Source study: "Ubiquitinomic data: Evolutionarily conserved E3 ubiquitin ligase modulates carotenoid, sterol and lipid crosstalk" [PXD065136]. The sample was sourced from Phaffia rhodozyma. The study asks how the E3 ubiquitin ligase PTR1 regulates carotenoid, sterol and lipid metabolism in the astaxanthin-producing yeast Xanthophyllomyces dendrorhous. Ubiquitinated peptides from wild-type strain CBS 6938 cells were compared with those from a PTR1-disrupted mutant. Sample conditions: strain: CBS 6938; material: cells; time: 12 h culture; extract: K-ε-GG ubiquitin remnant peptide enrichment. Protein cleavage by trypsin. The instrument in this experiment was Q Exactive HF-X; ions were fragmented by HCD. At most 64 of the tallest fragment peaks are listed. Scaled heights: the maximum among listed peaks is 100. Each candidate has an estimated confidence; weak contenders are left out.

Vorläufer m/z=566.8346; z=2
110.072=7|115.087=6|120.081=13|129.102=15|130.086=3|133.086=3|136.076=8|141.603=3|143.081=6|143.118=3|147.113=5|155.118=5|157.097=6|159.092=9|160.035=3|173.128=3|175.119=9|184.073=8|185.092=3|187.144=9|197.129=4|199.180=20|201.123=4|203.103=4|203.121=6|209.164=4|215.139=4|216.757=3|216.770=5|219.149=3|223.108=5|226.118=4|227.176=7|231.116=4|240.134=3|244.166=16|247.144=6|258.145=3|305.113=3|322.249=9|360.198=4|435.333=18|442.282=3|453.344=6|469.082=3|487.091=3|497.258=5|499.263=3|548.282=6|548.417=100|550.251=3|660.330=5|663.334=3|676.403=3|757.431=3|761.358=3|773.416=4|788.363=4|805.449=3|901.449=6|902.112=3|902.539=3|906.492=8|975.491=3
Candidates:
  LLTEVYGIPK 0.99
PTMs: none; Formula: C54H89N11O15; Monoisotopic mass: 1131.6540 Da; Matched intensity: 21%; Organism: Phaffia rhodozyma; Residues whose order the peaks leave open: V5-I8
Peak labels: 199.180 (a2), 244.166 (y2), 129.102 (y1-H2O), 136.076 (immonium Y), 906.492 (y8), 227.176 (b2), 147.113 (y1), 209.164 (b2-H2O), 676.403 (y6), 805.449 (y7), 130.086 (y1-NH3)